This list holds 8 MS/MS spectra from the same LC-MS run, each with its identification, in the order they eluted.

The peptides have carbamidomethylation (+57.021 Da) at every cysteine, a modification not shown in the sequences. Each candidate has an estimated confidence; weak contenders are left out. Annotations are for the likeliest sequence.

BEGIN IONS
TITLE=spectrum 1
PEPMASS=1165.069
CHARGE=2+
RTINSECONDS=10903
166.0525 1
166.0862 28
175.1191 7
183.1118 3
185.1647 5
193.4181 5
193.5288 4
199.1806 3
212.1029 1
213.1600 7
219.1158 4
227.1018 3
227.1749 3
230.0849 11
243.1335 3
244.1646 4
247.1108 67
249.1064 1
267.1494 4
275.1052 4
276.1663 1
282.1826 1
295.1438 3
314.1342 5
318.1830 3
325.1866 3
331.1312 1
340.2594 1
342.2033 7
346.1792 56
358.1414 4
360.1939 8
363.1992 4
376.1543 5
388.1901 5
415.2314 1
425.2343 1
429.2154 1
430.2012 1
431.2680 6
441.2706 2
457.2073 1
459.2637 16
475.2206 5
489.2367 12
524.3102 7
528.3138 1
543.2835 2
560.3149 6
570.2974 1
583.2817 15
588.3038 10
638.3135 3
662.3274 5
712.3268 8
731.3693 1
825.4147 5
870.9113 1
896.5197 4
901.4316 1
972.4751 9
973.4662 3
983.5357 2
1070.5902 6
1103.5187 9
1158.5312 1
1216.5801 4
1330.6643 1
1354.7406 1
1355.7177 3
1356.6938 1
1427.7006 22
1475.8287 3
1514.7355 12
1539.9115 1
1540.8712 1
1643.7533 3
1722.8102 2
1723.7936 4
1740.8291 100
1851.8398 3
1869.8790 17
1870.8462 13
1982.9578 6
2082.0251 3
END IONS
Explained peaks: 175.1191 y1 | 276.1663 y2 | 363.1992 y3 | 583.2817 y5 | 712.3268 y6 | 825.4147 y7 | 972.4751 y8 | 1103.5187 y9 | 1330.6643 y11 | 1427.7006 y12 | 1514.7355 y13 | 1643.7533 y14 | 1740.8291 y15 | 870.9113 y15 2+ | 1869.8790 y16 | 1982.9578 y17 | 2082.0251 y18 | 247.1108 b2 | 346.1792 b3 | 459.2637 b4 | 588.3038 b5 | 901.4316 b8 | 1722.8102 y15-H2O | 1723.7936 y15-NH3 | 1851.8398 y16-H2O | 183.1118 b2-CH4SO | 282.1826 b3-CH4SO | 524.3102 b5-CH4SO | 570.2974 b5-H2O | 219.1158 a2 | 318.1830 a3 | 431.2680 a4 | 560.3149 a5 | 185.1647 int(VL-CO) | 212.1029 int(PN) | 213.1600 int(VL) | 227.1018 int(EP) | 243.1335 int(LE) | 314.1342 int(PES) | 325.1866 int(PNI) | 342.2033 int(VLE) | 360.1939 int(M[+15.9949]VL) | 489.2367 int(M[+15.9949]VLE) | 638.3135 int(PESPNI)
Peptide candidates: {"VM[+15.9949]VLEPESPNIMFIEGYSTR with an M+1 precursor": "very high, 99%"}
Mods: oxidation on M2
Elemental formula: C103H162N24O33S2
Precursor neutral mass: 2328.123 Da (M+1 peak)

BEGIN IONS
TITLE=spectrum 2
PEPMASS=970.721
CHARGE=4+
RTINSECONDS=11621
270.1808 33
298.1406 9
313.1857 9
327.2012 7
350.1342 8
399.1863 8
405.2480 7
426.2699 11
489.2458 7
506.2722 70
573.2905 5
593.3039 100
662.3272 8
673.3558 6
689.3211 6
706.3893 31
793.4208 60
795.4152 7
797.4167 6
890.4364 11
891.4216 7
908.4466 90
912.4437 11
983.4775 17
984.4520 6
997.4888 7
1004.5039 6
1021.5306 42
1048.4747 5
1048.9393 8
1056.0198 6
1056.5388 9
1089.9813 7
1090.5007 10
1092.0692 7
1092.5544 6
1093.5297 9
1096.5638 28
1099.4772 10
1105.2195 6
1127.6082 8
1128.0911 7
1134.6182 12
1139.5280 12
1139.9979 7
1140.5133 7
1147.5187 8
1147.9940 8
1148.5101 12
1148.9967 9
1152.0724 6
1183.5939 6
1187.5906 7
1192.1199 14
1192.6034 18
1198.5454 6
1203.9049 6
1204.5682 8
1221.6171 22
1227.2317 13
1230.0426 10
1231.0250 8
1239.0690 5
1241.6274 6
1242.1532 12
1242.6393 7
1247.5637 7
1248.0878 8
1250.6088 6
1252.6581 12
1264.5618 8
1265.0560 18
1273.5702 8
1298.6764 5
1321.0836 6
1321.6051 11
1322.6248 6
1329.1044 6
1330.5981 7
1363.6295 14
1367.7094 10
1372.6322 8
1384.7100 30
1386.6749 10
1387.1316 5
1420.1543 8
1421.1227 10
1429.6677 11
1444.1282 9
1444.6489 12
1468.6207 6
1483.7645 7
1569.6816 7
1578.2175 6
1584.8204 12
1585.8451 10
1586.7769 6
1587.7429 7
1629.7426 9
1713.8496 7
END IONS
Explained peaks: 506.2722 y4 | 593.3039 y5 | 706.3893 y6 | 793.4208 y7 | 908.4466 y8 | 1021.5306 y9 | 1134.6182 y10 | 1384.7100 y12 | 1483.7645 y13 | 1584.8204 y14 | 1713.8496 y15 | 1056.0198 y18 2+ | 1227.2317 y31 3+ | 270.1808 b3 | 1147.5187 b19 2+ | 1247.5637 b21 2+ | 1329.1044 b22 2+ | 1372.6322 b23 2+ | 489.2458 y4-NH3 | 890.4364 y8-H2O | 891.4216 y8-NH3 | 1004.5039 y9-NH3 | 1239.0690 b21-NH3 2+ | 1363.6295 b23-H2O 2+ | 1420.1543 b24-H2O 2+ | 1578.2175 b27-NH3 2+ | 350.1342 int(AYD)
Peptide candidates: {"VVAYDFDQTDDRLQTPYHETVYSLLDSLSPAYR with an M+2 precursor": "high, 90%"}
Mods: none
Elemental formula: C174H257N43O58
Precursor neutral mass: 3878.855 Da (M+2 peak)

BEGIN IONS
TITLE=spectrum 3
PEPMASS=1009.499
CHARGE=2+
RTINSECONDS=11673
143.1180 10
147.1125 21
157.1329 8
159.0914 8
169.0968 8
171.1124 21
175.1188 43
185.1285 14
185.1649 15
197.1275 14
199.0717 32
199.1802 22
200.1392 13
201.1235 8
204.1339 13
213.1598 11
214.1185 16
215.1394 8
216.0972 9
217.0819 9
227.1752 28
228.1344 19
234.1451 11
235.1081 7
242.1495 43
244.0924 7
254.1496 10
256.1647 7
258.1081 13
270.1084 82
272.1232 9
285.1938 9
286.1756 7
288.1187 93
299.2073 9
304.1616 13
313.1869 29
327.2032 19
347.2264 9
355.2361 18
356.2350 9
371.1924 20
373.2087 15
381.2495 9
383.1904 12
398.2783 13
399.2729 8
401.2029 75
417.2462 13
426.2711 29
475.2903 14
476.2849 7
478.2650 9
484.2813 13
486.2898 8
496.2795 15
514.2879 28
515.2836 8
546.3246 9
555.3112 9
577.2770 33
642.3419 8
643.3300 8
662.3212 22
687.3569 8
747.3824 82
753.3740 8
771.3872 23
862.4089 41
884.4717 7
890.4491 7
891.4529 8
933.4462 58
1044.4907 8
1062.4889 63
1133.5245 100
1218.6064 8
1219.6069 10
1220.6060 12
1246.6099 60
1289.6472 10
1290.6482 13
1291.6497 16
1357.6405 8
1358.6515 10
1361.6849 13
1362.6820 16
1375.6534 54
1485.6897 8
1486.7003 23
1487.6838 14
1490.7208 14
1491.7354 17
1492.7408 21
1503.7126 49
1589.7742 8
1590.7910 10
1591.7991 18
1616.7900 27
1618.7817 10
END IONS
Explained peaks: 175.1188 y1 | 304.1616 y2 | 417.2462 y3 | 577.2770 y4 | 747.3824 y6 | 862.4089 y7 | 933.4462 y8 | 1062.4889 y9 | 1133.5245 y10 | 1246.6099 y11 | 1375.6534 y12 | 1503.7126 y13 | 1616.7900 y14 | 217.0819 b2 | 288.1187 b3 | 401.2029 b4 | 514.2879 b5 | 642.3419 b6 | 771.3872 b7 | 884.4717 b8 | 1357.6405 y12-H2O | 1485.6897 y13-H2O | 199.0717 b2-H2O | 270.1084 b3-H2O | 383.1904 b4-H2O | 496.2795 b5-H2O | 753.3740 b7-H2O | 373.2087 a4 | 486.2898 a5 | 143.1180 int(GL-CO) | 157.1329 int(AL-CO) | 171.1124 int(GL) | 185.1285 int(AL) | 199.1802 int(LL-CO) | 227.1752 int(LL) | 242.1495 int(LQ) | 244.0924 int(AN[+0.9840]G) | 258.1081 int(QE) | 272.1232 int(AEA) | 286.1756 int(TAL) | 355.2361 int(LLQ) | 371.1924 int(LQE) | 426.2711 int(ALLQ) | 1358.6515 y12-H2O isotope | 1486.7003 y13-H2O isotope
Peptide candidates: {"DTALLQELAEAN[+0.9840]GLCLER with an M+1 precursor": "high, 90%"}
Mods: deamidation on N12
Elemental formula: C84H141N23O32S
Precursor neutral mass: 2016.983 Da (M+1 peak)

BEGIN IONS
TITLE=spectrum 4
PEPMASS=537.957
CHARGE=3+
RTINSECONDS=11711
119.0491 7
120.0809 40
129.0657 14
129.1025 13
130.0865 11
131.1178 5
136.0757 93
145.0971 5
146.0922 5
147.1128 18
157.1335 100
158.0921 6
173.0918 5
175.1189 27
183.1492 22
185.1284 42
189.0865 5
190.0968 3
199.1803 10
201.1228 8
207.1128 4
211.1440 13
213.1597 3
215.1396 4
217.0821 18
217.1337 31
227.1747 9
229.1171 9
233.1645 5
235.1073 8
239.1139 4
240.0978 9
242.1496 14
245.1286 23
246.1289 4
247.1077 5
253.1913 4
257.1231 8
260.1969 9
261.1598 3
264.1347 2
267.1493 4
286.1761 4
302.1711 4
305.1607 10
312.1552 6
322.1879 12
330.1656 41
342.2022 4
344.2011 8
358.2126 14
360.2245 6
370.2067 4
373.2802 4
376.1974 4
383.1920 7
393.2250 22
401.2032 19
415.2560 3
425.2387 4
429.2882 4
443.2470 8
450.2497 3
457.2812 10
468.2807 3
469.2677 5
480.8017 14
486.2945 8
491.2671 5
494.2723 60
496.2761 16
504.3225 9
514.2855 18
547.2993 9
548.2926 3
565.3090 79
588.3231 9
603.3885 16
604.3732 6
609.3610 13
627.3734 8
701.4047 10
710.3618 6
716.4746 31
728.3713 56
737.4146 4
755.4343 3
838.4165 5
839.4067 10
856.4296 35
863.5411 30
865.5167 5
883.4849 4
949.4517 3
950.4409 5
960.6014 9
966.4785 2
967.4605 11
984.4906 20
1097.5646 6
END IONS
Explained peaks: 175.1189 y1 | 322.1879 y2 | 393.2250 y3 | 494.2723 y4 | 565.3090 y5 | 728.3713 y6 | 856.4296 y7 | 984.4906 y8 | 1097.5646 y9 | 185.1284 b2 | 286.1761 b3 | 401.2032 b4 | 514.2855 b5 | 627.3734 b6 | 755.4343 b7 | 883.4849 b8 | 158.0921 y1-NH3 | 305.1607 y2-NH3 | 376.1974 y3-NH3 | 547.2993 y5-H2O | 710.3618 y6-H2O | 838.4165 y7-H2O | 839.4067 y7-NH3 | 966.4785 y8-H2O | 967.4605 y8-NH3 | 383.1920 b4-H2O | 496.2761 b5-H2O | 609.3610 b6-H2O | 737.4146 b7-H2O | 157.1335 a2 | 486.2945 a5 | 145.0971 int(AT-CO) | 173.0918 int(AT) | 189.0865 int(TD-CO) | 199.1803 int(LL-CO) | 201.1228 int(DL-CO) | 207.1128 int(YA-CO) | 215.1396 int(LT) | 217.0821 int(TD) | 227.1747 int(LL) | 229.1171 int(DL) | 235.1073 int(YA) | 242.1496 int(LQ) | 257.1231 int(QQ) | 312.1552 int(LTD-H2O) | 330.1656 int(LTD) | 342.2022 int(DLL) | 370.2067 int(LQQ) | 443.2470 int(LTDL) | 120.0809 imm(F) | 136.0757 imm(Y)
Peptide candidates: {"ALTDLLQQYATAFR with an M+1 precursor": "very high, 99%"}
Mods: none
Elemental formula: C73H115N19O22
Precursor neutral mass: 1610.849 Da (M+1 peak)

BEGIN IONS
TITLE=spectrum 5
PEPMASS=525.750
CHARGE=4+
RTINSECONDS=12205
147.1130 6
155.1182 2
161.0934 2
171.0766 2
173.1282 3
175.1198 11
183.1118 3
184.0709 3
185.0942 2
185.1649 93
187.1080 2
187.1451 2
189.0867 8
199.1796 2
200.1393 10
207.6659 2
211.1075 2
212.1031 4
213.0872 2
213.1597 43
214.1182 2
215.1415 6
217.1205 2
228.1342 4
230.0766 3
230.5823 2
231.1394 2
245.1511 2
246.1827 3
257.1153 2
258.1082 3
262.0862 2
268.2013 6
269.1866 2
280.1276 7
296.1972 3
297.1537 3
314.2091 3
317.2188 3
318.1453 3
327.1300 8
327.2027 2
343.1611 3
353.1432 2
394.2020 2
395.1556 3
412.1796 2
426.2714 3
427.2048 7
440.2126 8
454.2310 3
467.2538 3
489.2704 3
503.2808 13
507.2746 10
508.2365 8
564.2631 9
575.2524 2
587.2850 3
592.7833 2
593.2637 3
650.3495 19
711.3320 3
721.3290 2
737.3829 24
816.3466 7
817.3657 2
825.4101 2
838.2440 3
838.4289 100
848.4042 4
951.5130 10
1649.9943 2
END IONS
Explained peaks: 175.1198 y1 | 427.2048 y3 | 564.2631 y4 | 711.3320 y5 | 592.7833 y9 2+ | 213.0872 b2 | 327.1300 b3 | 440.2126 b4 | 587.2850 b5 | 816.3466 b7 | 185.0942 a2
Peptide candidates: {"DPNLFNDVVNM[+15.9949]LFHHDR with an M+1 precursor": "high, 90%"}
Mods: oxidation on M11
Elemental formula: C92H135N27O28S
Precursor neutral mass: 2098.971 Da (M+1 peak)

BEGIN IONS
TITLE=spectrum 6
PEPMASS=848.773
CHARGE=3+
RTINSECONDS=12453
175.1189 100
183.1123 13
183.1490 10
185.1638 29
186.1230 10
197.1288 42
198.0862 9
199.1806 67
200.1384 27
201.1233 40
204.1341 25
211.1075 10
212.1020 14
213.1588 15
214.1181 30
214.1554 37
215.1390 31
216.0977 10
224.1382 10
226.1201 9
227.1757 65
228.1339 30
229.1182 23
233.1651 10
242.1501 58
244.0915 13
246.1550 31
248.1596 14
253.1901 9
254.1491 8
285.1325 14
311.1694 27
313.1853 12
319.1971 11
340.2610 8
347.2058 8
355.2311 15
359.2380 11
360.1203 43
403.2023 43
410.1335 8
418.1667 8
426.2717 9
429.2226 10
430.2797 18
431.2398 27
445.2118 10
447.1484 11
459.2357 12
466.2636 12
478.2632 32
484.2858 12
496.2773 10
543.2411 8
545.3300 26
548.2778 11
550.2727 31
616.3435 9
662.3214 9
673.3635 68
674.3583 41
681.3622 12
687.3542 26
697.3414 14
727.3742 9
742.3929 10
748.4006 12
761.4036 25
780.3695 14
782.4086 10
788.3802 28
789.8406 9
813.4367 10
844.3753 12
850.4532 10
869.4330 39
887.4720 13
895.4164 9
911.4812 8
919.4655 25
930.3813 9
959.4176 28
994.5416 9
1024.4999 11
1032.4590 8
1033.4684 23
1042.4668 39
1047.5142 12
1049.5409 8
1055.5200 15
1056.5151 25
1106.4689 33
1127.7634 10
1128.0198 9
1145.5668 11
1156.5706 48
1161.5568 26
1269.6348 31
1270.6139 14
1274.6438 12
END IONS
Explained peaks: 248.1596 y2 | 319.1971 y3 | 466.2636 y4 | 681.3622 y6 | 782.4086 y7 | 869.4330 y8 | 1055.5200 y9 | 1156.5706 y10 | 1269.6348 y11 | 285.1325 b2 | 919.4655 b8 | 1047.5142 b9 | 1161.5568 b10 | 1274.6438 b11 | 911.4812 y16-NH3 2+ | 788.3802 b7-H2O | 1056.5151 y9 isotope
Peptide candidates: {"FHLGSYTIQNIITWSTSQFATK with an M+1 precursor": "very high, 99%"}
Mods: none
Elemental formula: C118H175N29O34
Precursor neutral mass: 2543.297 Da (M+1 peak)

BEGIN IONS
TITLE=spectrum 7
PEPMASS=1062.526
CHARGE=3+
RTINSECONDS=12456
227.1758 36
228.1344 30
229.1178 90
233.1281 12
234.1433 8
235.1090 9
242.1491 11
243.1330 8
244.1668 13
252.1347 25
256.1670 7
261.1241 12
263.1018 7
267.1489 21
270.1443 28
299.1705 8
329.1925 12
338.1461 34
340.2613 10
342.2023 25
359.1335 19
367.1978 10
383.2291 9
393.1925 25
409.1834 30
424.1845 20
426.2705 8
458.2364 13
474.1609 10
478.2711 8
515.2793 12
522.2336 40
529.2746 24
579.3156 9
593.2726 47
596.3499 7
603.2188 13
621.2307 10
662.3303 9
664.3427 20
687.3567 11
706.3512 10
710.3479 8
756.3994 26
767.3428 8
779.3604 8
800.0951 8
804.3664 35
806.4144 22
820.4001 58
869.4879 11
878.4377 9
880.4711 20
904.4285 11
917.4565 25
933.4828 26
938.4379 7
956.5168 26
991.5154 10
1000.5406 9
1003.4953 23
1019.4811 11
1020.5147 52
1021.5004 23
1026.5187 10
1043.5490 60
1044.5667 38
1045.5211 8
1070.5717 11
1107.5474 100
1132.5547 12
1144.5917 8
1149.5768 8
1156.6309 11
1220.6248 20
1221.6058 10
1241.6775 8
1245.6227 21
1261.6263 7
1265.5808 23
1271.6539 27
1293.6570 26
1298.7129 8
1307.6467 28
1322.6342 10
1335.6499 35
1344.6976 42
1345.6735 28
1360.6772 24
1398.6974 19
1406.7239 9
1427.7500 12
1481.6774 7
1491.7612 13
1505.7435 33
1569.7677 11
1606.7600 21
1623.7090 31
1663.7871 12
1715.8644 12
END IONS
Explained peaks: 393.1925 y3 | 522.2336 y4 | 593.2726 y5 | 706.3512 y6 | 820.4001 y7 | 933.4828 y8 | 1020.5147 y9 | 1107.5474 y10 | 1220.6248 y11 | 1335.6499 y12 | 229.1178 b2 | 342.2023 b3 | 806.4144 b7 | 1132.5547 b10 | 1245.6227 b11 | 1344.6976 b12 | 1491.7612 b13 | 1663.7871 b15 | 1505.7435 b27 2+ | 329.1925 y3-CH4SO | 529.2746 y5-CH4SO | 756.3994 y7-CH4SO | 869.4879 y8-CH4SO | 458.2364 y8-H2O 2+ | 956.5168 y9-CH4SO | 1003.4953 y9-NH3 | 1043.5490 y10-CH4SO | 1156.6309 y11-CH4SO | 1271.6539 y12-CH4SO | 664.3427 b12-NH3 2+ | 299.1705 int(NLA) | 359.1335 int(DGW) | 474.1609 int(DGWD)
Peptide candidates: {"DLLPMVHPNDIVFDGWDISSLNLAEAM[+15.9949]R with an M+1 precursor": "very high, 99%"}
Mods: oxidation on M27
Elemental formula: C141H218N36O44S2
Precursor neutral mass: 3184.556 Da (M+1 peak)

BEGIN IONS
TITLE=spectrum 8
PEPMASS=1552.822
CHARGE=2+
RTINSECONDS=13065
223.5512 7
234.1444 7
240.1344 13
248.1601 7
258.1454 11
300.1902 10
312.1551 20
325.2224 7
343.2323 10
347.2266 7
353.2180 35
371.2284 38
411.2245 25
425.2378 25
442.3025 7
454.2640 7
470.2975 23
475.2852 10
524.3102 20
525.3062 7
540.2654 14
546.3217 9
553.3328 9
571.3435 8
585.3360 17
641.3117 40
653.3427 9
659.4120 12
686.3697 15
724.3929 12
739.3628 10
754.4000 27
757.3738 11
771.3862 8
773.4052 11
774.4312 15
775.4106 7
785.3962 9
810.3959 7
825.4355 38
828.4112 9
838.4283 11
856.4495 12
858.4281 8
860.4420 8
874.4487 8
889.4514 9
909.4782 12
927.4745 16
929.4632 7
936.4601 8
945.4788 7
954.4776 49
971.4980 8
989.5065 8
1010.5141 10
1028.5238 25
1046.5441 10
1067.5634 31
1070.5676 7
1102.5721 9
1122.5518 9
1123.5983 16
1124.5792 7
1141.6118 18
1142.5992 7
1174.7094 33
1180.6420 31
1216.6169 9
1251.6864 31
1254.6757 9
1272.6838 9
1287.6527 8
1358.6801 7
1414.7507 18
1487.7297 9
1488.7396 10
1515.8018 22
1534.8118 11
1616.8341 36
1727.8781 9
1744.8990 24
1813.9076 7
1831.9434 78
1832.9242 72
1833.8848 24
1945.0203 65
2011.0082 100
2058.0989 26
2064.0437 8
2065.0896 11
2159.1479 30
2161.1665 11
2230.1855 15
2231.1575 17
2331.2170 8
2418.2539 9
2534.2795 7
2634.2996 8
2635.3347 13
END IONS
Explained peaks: 248.1601 y2 | 411.2245 y3 | 540.2654 y4 | 641.3117 y5 | 754.4000 y6 | 825.4355 y7 | 954.4776 y8 | 1067.5634 y9 | 1180.6420 y10 | 1251.6864 y11 | 1414.7507 y12 | 1515.8018 y13 | 1616.8341 y14 | 1744.8990 y15 | 1831.9434 y16 | 1945.0203 y17 | 2058.0989 y18 | 2159.1479 y19 | 2230.1855 y20 | 2331.2170 y21 | 2418.2539 y22 | 2634.2996 y24 | 258.1454 b3 | 371.2284 b4 | 470.2975 b5 | 571.3435 b6 | 686.3697 b7 | 773.4052 b8 | 874.4487 b9 | 945.4788 b10 | 1046.5441 b11 | 1272.6838 b13 | 936.4601 y8-H2O | 1727.8781 y15-NH3 | 1813.9076 y16-H2O | 1358.6801 y25-NH3 2+ | 240.1344 b3-H2O | 353.2180 b4-H2O | 553.3328 b6-H2O | 856.4495 b9-H2O | 927.4745 b10-H2O | 1028.5238 b11-H2O | 1141.6118 b12-H2O | 1254.6757 b13-H2O | 343.2323 a4 | 442.3025 a5 | 300.1902 int(VSL)
Peptide candidates: {"AVSLVTDSTATLLSQTTYALIEALTEYTK with an M+1 precursor": "very high, 99%"}
Mods: none
Elemental formula: C138H227N31O49
Precursor neutral mass: 3103.629 Da (M+1 peak)

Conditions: Taxon: Taeniopygia guttata. The study characterises the germline-restricted chromosome (GRC) of the zebra finch and tests whether GRC-linked gene paralogs are translated. Testes from seven males and ovaries from two females were analysed by gel-fractionated shotgun proteomics, searching for peptides specific to GRC-linked versus autosomal paralogs. Recorded for this sample: run type: fraction series; extract: RIPA buffer protein extract, SDS-PAGE in-gel tryptic digest. Cleaved with trypsin. The measurements used Q Exactive as the mass spectrometer and HCD for fragmentation.